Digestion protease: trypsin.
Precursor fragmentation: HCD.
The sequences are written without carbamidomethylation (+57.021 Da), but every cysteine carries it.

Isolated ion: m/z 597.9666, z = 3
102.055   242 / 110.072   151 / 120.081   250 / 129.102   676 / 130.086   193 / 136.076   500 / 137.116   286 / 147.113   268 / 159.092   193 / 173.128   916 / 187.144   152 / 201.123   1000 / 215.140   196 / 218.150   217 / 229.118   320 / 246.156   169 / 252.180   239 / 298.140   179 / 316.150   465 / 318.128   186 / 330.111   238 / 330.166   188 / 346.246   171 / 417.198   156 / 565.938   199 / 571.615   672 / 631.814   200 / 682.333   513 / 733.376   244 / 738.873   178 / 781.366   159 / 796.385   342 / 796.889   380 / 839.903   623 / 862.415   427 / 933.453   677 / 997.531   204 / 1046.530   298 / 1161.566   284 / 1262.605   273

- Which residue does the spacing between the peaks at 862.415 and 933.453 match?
  Here the gap is 71.038, a match for alanine (A) with its residue mass of 71.037.

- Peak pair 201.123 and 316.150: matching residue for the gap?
  The difference is 115.027, which corresponds to aspartate (D), residue mass 115.027.

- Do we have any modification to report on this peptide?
  Yes, it has deamidation on N7.

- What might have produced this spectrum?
  ISDLTTN[Deamidated]LAEEEEKAK - 99%

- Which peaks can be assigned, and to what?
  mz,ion
201.123,b2
173.128,a2
933.453,y8
129.102,y1-H2O
839.903,y15²⁺
682.333,y12²⁺
316.150,b3
862.415,y7
796.889,y14²⁺ iso1
796.385,y14²⁺
229.118,internal-DL
1046.530,y9
1161.566,y10
1262.605,y11
147.113,y1
733.376,y6
102.055,immonium E
218.150,y2
631.814,y11²⁺
215.140,internal-LT
130.086,y1-NH3
330.166,internal-DLT
318.128,internal-TTN[Deamidated]
298.140,b3-H2O
738.873,y13²⁺
346.246,y3
417.198,internal-SDLT
187.144,internal-LT-CO

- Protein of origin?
  Myosin-11 (MYH11, P35749), residues 1008 to 1023.

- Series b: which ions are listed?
  b2 and b3.

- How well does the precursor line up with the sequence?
  A theoretical m/z of 597.9668 puts the error at -0.3 ppm.